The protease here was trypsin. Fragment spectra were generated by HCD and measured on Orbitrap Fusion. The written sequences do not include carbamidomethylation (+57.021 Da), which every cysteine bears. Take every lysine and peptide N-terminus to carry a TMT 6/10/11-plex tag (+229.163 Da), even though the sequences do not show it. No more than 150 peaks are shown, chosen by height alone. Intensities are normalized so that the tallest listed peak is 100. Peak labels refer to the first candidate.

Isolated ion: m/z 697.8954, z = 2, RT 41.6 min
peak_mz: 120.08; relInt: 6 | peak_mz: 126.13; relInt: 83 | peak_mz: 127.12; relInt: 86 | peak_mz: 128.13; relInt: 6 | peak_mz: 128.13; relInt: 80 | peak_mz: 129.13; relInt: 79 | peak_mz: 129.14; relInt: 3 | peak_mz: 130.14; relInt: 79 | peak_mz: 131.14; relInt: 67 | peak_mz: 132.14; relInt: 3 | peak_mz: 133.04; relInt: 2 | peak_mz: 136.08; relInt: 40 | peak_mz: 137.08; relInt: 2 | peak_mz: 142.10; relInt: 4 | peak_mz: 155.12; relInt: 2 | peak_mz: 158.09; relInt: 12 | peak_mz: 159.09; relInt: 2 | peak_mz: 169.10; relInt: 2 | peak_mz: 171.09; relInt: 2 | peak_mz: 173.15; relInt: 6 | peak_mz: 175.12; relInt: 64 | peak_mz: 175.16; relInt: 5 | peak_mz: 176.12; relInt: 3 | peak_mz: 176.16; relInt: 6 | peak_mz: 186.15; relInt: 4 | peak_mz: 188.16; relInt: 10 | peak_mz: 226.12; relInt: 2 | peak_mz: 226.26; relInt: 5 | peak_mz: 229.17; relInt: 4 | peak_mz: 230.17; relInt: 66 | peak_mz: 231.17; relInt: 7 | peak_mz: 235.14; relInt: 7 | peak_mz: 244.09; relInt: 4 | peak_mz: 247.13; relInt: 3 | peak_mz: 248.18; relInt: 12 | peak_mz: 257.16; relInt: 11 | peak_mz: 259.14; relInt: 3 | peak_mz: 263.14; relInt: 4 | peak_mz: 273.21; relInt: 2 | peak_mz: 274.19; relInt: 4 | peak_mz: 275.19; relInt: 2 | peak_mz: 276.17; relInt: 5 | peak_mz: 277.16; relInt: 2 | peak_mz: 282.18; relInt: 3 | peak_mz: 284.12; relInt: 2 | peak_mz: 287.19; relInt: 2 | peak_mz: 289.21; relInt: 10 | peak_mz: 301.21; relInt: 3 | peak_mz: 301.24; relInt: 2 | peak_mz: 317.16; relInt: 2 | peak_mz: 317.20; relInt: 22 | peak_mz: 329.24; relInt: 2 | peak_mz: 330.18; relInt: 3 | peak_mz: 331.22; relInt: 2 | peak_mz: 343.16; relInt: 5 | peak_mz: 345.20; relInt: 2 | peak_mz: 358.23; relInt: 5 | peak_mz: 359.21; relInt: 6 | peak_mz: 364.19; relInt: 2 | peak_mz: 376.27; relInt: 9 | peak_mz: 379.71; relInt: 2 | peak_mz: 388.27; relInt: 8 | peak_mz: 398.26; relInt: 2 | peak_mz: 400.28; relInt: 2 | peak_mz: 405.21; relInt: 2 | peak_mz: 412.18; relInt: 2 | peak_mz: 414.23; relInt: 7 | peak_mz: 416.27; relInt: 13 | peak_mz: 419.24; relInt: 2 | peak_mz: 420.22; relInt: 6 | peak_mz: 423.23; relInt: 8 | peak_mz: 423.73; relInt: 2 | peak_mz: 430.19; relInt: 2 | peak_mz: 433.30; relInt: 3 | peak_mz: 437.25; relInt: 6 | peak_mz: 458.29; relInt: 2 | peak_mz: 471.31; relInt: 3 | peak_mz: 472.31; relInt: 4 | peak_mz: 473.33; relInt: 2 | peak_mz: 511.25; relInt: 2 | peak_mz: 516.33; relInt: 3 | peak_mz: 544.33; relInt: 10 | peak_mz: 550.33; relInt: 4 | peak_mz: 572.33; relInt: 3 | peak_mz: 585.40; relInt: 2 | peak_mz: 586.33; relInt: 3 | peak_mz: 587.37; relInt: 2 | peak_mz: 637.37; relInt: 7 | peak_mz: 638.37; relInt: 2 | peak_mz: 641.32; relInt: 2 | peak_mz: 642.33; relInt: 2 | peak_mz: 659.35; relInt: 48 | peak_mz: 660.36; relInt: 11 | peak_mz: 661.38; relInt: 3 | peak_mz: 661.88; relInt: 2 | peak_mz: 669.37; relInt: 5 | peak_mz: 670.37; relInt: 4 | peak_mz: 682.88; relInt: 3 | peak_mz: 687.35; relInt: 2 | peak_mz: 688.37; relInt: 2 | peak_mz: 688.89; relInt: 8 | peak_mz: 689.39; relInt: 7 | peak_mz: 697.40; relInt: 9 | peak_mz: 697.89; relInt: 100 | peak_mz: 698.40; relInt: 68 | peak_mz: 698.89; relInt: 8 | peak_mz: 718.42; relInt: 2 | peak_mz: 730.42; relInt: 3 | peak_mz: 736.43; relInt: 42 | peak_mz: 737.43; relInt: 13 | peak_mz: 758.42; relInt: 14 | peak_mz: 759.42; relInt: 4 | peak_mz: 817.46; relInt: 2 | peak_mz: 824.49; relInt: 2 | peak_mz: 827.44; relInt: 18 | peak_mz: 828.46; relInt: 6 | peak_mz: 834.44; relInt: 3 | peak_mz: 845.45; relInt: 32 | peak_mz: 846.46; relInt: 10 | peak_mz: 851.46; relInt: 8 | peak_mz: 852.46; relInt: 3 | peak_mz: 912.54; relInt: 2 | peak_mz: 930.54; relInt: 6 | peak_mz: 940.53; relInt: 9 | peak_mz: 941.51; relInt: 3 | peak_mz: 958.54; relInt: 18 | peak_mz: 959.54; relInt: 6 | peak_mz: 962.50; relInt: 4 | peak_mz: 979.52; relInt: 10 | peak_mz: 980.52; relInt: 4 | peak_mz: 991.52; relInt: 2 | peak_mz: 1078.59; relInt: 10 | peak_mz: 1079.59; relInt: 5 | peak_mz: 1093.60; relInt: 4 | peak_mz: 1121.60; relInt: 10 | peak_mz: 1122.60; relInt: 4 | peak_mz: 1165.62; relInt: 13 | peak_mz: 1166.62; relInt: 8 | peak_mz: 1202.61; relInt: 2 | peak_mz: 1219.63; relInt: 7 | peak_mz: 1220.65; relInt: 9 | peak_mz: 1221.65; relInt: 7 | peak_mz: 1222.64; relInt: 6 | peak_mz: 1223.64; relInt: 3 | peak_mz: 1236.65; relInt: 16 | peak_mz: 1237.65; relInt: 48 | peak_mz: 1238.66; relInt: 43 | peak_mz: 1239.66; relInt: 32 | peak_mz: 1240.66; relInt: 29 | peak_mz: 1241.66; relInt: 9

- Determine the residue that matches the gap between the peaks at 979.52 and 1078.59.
  It works out to 99.07, which fits valine (V) (residue mass 99.07).

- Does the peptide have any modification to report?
  No modification to report.

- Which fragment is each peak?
  175.12 is y1 +R; 274.19 is y2 +V; 437.25 is y3 +Y; 550.33 is y4 +L; 637.37 is y5 +S; 736.43 is y6 +V; 851.46 is y7 +D; 979.52 is y8 +Q; 1078.59 is y9 +V; 317.20 is b1 +S; 416.27 is b2 +V; 544.33 is b3 +Q; 659.35 is b4 +D; 758.42 is b5 +V; 845.45 is b6 +S; 958.54 is b7 +L; 1121.60 is b8 +Y; 158.09 is y1-NH3; 257.16 is y2-NH3; 420.22 is y3-NH3; 718.42 is y6-H2O; 834.44 is y7-NH3; 962.50 is y8-NH3; 398.26 is b2-H2O; 642.33 is b4-NH3; 827.44 is b6-H2O; 940.53 is b7-H2O; 941.51 is b7-NH3; 289.21 is a1; 388.27 is a2; 516.33 is a3; 817.46 is a6; 930.54 is a7; 1093.60 is a8; 688.89 is prec-H2O^2+; 697.89 is prec^2+; 235.14 is internal YV-CO; 244.09 is internal QD; 263.14 is internal YV; 277.16 is internal LY; 343.16 is internal VQD; 364.19 is internal SLY; 430.19 is internal QDVS; 136.08 is Y immonium; 230.17 is whole tag; 126.13 is tag reporter; 127.12 is tag reporter; 128.13 is tag reporter; 128.13 is tag reporter; 129.13 is tag reporter; 129.14 is tag reporter; 130.14 is tag reporter; 131.14 is tag reporter; 132.14 is tag reporter 13C; 137.08 is Y immonium 13C; 176.12 is y1 13C; 231.17 is whole tag 13C; 638.37 is y5 13C; 660.36 is b4 13C; 689.39 is prec-H2O^2+ 13C; 698.40 is prec^2+ 13C; 698.89 is prec^2+ 13C2; 737.43 is y6 13C; 759.42 is b5 13C; 846.46 is b6 13C; 852.46 is y7 13C; 959.54 is b7 13C; 980.52 is y8 13C; 1079.59 is y9 13C; 1122.60 is b8 13C

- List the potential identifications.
  SVQDVSLYVR
How sure: 99%
Alternatives: nothing close

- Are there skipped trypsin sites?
  No, none.

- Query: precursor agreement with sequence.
  The error is -0.4 ppm relative to the theoretical m/z of 697.8957.

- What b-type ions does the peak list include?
  b1, b2, b3, b4, b5, b6, b7 and b8.